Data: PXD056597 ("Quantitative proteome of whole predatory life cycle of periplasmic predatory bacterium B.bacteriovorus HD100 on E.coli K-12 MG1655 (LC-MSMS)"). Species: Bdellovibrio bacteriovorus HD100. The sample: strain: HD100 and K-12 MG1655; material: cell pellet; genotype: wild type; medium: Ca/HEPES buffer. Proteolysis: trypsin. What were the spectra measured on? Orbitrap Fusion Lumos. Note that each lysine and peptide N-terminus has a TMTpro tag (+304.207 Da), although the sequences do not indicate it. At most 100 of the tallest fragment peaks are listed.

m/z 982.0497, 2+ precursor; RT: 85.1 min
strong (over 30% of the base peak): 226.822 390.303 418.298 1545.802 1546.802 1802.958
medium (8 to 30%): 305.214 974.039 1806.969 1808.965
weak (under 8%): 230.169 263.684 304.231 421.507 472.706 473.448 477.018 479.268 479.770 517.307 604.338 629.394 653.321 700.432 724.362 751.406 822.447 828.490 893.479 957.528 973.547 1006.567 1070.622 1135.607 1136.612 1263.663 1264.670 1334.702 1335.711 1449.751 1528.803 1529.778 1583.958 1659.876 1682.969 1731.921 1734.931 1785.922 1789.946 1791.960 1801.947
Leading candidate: LPNAQELAAFSTQLR - 99%
PTMs: only the fixed ones
Precursor mass error: -0.5 ppm
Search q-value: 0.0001
Protein: Citrate synthase (citZ, Q6MQB4)
Residues: 61-75
Order taken from the database: P2-N3, T12-R15
Labelled peaks: {"y4": 517.307, "y5": 604.338, "y6": 751.406, "y7": 822.447, "y8": 893.479, "y9": 1006.567, "y10": 1135.607, "y11": 1263.663, "y12": 1334.702, "y14": 1545.802, "b1": 418.298, "b3": 629.394, "b4": 700.432, "b5": 828.490, "b6": 957.528, "b7": 1070.622, "a1": 390.303, "precursor-NH3(2+)": 973.547, "int. PNAQEL": 653.321, "tag ion": 305.214}